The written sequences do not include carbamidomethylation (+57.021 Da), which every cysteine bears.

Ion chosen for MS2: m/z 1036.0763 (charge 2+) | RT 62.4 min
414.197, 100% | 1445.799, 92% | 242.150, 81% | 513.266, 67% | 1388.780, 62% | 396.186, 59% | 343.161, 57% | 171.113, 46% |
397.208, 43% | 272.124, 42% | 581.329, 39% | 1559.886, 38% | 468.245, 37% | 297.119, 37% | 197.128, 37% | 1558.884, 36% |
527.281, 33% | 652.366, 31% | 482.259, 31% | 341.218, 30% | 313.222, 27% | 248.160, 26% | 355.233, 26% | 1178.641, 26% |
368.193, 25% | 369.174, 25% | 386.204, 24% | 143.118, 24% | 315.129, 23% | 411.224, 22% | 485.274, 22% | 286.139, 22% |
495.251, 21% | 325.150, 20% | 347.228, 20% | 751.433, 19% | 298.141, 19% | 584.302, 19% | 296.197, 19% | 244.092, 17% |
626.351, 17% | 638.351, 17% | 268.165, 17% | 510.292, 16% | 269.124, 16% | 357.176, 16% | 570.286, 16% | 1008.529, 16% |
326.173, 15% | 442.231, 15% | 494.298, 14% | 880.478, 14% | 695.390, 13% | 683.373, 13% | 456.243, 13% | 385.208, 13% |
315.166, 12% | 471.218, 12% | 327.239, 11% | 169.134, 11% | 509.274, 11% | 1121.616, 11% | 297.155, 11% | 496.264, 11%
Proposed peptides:
  GDVAAVLGPLGLQEVASFVTK (confidence 99%)
Mods: none; Chemical formula: C94H155N23O29; Monoisotopic mass: 2070.1361 Da; Bond coverage: 16 of 20; Observed mass: 2070.138 Da; Order taken from the database: G1-V3, P9-L10, T20-K21
Peak annotations:
int VA-CO 143.118
int VA 171.113
int LQ 242.150
y2 248.160
int LGP 268.165
b3 272.124
int DVA 286.139
a4 315.166
b4-H2O 325.150
int VAAV 341.218
b4 343.161
y3 347.228
int AAVL 355.233
int QEV 357.176
a5 386.204
b5-H2O 396.186
b5 414.197
a6 485.274
y4 494.298
b6-H2O 495.251
b6 513.266
y5 581.329
b7 626.351
int PLGLQE 638.351
y6 652.366
b8 683.373
y7 751.433
y8 880.478
y9 1008.529
y10 1121.616
y11 1178.641
y13 1388.780
y14 1445.799
y15 1558.884
y15 isotope 1559.886

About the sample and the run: The sample was sourced from Homo sapiens. Fragment ions were generated by HCD.